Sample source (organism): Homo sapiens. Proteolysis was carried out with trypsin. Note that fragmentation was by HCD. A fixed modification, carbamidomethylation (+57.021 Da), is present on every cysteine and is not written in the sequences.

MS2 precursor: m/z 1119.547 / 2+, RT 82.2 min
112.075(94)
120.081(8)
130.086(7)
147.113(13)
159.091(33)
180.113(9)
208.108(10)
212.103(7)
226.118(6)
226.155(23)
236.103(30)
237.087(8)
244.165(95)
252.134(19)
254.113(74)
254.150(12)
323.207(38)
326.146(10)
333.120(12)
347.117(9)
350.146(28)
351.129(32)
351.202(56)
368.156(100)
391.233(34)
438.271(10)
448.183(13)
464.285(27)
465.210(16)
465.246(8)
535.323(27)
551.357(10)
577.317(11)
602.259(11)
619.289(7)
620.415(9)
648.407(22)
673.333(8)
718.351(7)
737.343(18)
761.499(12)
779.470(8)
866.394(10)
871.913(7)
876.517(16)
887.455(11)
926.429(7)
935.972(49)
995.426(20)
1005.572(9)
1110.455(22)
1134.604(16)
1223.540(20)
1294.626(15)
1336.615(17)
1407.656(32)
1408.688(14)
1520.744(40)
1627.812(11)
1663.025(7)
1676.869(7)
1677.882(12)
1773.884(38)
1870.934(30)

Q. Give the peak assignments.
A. y1 at 147.113; y2 at 244.165; y3 at 391.233; y4 at 577.317; y5 at 737.343; y6 at 866.394; y7 at 995.426; y8 at 1110.455; y9 at 1223.540; y10 at 1336.615; y11 at 1407.656; y12 at 1520.744; y15 at 1773.884; y15++ at 887.455; y16 at 1870.934; y16++ at 935.972; b2 at 254.113; b3 at 368.156; b4 at 465.210; b6 at 619.289; b7 at 718.351; y1-NH3 at 130.086; y2-H2O at 226.155; b2-H2O at 236.103; b2-NH3 at 237.087; b3-H2O at 350.146; b3-NH3 at 351.129; b4-NH3 at 448.183; b6-NH3 at 602.259; a1 at 112.075; a2 at 226.118; internal NP at 212.103; internal PPG at 252.134; internal PGV at 254.150; internal NNP at 326.146; internal CW at 347.117; internal PPGV at 351.202; internal PGVLA at 438.271; internal PPGVL at 464.285; internal PPGVLA at 535.323; internal PGVLAL at 551.357; imm(F) at 120.081; imm(W) at 159.091

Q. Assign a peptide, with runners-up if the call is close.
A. [+42.0106]-PNNPPGVLALLDEECWFPK, 99%